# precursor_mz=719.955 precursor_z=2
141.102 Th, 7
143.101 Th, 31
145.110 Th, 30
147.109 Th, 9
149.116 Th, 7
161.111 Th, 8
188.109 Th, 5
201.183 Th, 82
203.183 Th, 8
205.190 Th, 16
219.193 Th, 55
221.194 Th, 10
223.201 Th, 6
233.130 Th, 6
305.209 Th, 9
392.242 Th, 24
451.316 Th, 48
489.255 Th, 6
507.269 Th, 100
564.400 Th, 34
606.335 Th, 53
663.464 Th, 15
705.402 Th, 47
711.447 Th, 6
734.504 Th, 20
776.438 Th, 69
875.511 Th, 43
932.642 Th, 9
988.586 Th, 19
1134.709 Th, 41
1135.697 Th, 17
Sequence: (+304.21)-SDVVAVLK(+304.21) (prob. 99%)
Chemical formula: C51[13C]14H115N15[15N]2O18; Theoretical neutral mass: 1437.9016 Da; Precursor neutral mass: 1437.895 Da
Peak labels: 507.269 is b2, 776.438 is b5, 606.335 is b3, 451.316 is y1, 705.402 is b4, 875.511 is b6, 564.400 is y2, 392.242 is b1, 734.504 is y4, 988.586 is b7, 663.464 is y3, 305.209 is cleaved tag, 932.642 is y6, 711.447 is precursor-NH3^2, 489.255 is b2-H2O

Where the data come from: Cleavage enzyme: trypsin. Data were collected on Q Exactive.